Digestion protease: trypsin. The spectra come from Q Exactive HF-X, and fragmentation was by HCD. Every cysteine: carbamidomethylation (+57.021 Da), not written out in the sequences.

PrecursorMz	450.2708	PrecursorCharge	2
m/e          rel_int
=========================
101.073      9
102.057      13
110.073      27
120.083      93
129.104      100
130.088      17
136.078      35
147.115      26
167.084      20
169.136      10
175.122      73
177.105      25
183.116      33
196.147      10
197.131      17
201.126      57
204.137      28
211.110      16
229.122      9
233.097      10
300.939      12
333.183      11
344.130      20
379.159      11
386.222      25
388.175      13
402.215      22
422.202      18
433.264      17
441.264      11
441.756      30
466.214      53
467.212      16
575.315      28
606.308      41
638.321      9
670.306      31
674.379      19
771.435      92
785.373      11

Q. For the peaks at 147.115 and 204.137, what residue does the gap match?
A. The spacing comes out at 57.022. That corresponds to glycine (G), residue mass 57.021.

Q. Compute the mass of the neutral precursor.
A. Multiplying (m/z − 1.00728) by 2 gives a neutral mass of 898.527 Da.

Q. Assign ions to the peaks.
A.
y1: 147.115
y2: 204.137
y3: 333.183
y5: 575.315
y6: 674.379
y7: 771.435
y7++: 386.222
y1-H2O: 129.104
y1-NH3: 130.088
precursor-H2O++: 441.264
precursor-NH3++: 441.756
Imm-E: 102.057

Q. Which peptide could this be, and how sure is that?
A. KPVLEEGK - confident, 99%

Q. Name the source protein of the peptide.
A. Ribosome-binding ATPase YchF (ychF, A0AAW9KBN5, Carnobacterium maltaromaticum), residues 169 to 176.

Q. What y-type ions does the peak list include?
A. y1, y2, y3, y5, y6 and y7.